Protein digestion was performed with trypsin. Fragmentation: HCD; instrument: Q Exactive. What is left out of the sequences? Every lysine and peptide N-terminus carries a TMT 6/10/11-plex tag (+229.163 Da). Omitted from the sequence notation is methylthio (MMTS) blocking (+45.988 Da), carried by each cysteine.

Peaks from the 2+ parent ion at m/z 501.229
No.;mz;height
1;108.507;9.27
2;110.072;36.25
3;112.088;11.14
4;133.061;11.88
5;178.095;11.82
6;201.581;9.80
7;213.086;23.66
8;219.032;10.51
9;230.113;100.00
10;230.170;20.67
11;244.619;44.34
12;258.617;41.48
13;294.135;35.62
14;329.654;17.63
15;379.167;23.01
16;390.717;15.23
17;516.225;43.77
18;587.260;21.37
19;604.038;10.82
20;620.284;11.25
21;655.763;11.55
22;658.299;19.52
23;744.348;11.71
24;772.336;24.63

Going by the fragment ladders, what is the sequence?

Precursor m/z 501.229, charge 2+, neutral mass 1000.443 Da.

b ladder as read from the N-terminus, with a proton (1.007) as the base:
b1 379.167: +378.160 = C(+45.99) with the terminal +229.16
b2 516.225: +137.058 = H
b3 587.260: +71.035 = A
b4 658.299: +71.039 = A
b5 772.336: +114.037 = N
How far from the last b ion to MH+ minus water? 211.10 = a gap that may be N + P (this step gives no order)

Combined: CHAAN[211.10]. These steps give only the mass of each gap.

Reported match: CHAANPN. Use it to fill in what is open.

PN weighs 211.096, for the gap of 211.10.
The peptide's calculated mass is 1000.442 Da.

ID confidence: high
Fragment assignments:
m/z 110.072: imm. H
m/z 133.061: y1
m/z 213.086: y2-17
m/z 230.113: y2
m/z 230.170: intact tag
m/z 329.654: b4^2
m/z 379.167: b1
m/z 516.225: b2
m/z 587.260: b3
m/z 658.299: b4
m/z 744.348: a5
m/z 772.336: b5